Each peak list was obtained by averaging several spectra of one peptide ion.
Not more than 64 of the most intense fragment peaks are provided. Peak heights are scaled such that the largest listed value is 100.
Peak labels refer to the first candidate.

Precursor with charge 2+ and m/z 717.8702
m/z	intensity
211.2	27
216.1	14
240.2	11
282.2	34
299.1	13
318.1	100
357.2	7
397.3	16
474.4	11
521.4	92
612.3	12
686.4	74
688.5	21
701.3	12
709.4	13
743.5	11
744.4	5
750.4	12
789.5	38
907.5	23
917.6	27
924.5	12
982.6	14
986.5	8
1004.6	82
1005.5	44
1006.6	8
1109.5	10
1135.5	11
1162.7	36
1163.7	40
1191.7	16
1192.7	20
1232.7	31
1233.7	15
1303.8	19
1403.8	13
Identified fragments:
b3+: 318.1
y3-H2O+: 357.2
y4+: 474.4
y6+: 688.5
y7+: 789.5
y8+: 917.6
y9-H2O+: 986.5
y9+: 1004.6
y9+ iso1: 1005.5
a11+: 1163.7
b11+: 1191.7
y11+: 1232.7
y11+ iso1: 1233.7
y12+: 1303.8
Peptide: MADLSQTITVMPK, 0.99
Modified residues: none
Molecular formula: C61H107N15O20S2
Calculated mass: 1433.7258 Da
Protein match: Cyclic di-GMP-binding protein (bcsB, P37652)
Order not shown by the fragments: I8-T9, V10-M11, P12-K13

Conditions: Sample: Escherichia coli. Fragmentation type: HCD. Fragment tolerance: 0.5 m/z.